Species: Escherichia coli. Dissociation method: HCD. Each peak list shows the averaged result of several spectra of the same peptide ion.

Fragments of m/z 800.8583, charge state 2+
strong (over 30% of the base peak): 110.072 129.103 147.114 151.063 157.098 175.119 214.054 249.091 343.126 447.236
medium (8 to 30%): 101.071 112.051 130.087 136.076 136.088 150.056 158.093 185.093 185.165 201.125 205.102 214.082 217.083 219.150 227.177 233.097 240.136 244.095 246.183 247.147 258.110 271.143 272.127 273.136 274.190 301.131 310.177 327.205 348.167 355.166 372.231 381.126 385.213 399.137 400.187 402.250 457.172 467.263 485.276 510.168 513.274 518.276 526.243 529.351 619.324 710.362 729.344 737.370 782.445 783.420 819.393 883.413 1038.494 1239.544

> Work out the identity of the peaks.
y1 at 147.11, y2 at 310.18, y3 at 447.24, y4 at 518.28, y5 at 619.32, y11 at 1239.54, b2 at 249.09, y1-H2O at 129.10, y1-NH3 at 130.09, b2-CH4SO at 185.09, b4-CH4SO at 385.21, int(M[Oxidation]LS) at 348.17, Imm-H at 110.07, Imm-Y at 136.08

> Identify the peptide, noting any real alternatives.
* TM[Oxidation]LSNSSMNTAHYK, 98%

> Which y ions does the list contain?
y1, y2, y3, y4, y5 and y11.